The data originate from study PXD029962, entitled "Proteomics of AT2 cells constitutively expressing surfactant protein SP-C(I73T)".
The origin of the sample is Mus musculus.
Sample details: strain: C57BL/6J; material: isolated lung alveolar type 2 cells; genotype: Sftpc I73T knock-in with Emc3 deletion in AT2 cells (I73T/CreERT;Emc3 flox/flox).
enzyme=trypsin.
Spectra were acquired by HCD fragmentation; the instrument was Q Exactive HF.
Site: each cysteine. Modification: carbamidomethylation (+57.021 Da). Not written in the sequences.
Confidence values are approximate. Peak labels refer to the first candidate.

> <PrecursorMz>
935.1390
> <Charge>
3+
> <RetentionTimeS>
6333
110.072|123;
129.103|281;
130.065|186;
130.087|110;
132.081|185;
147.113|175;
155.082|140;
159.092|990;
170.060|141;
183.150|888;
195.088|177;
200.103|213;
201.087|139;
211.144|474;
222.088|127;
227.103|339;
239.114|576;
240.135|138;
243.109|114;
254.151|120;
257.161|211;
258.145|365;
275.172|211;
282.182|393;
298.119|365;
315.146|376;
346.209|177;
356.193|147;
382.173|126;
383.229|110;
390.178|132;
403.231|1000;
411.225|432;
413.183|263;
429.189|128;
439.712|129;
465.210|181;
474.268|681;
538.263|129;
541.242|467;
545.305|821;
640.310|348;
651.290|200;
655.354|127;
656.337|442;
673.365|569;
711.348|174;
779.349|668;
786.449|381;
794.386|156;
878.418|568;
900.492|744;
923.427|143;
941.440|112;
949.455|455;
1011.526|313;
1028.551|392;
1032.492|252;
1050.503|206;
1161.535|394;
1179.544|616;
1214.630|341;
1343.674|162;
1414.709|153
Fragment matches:
* 147.113 = y1
* 275.172 = y2
* 346.209 = y3
* 403.231 = y4
* 474.268 = y5
* 545.305 = y6
* 673.365 = y7
* 786.449 = y8
* 900.492 = y9
* 1028.551 = y10
* 1214.630 = y11
* 1343.674 = y12
* 1414.709 = y13
* 239.114 = b2
* 465.210 = b4
* 651.290 = b5
* 779.349 = b6
* 390.178 = b6^2
* 878.418 = b7
* 439.712 = b7^2
* 949.455 = b8
* 1050.503 = b9
* 1179.544 = b10
* 129.103 = y1-H2O
* 130.087 = y1-NH3
* 257.161 = y2-H2O
* 258.145 = y2-NH3
* 656.337 = y7-NH3
* 1011.526 = y10-NH3
* 1032.492 = b9-H2O
* 1161.535 = b10-H2O
* 183.150 = int(PI-CO)
* 200.103 = int(QA)
* 201.087 = int(AE)
* 211.144 = int(PI)
* 227.103 = int(PE)
* 243.109 = int(QN)
* 282.182 = int(PIA)
* 315.146 = int(WQ)
* 356.193 = int(QNI)
* 411.225 = int(EPIA)
* 413.183 = int(PEW)
* 429.189 = int(WQN)
* 541.242 = int(PEWQ)
* 640.310 = int(PEWQV)
* 711.348 = int(PEWQVA)
* 110.072 = imm(H)
* 159.092 = imm(W)
Suggested sequence: THPEWQVATEPIAEWQNIQAAGAQK
Reliability: 0.99
Alternatives: none
Modified residues: none | Elemental formula: C125H187N35O39 | Calculated monoisotopic mass: 2802.3725 Da | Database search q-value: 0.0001 | Source protein: Deoxyguanosine kinase, mitochondrial (Dguok, Q9QX60) | Residues: 61-85 | Species: Mus musculus | Measured neutral mass: 2802.395 Da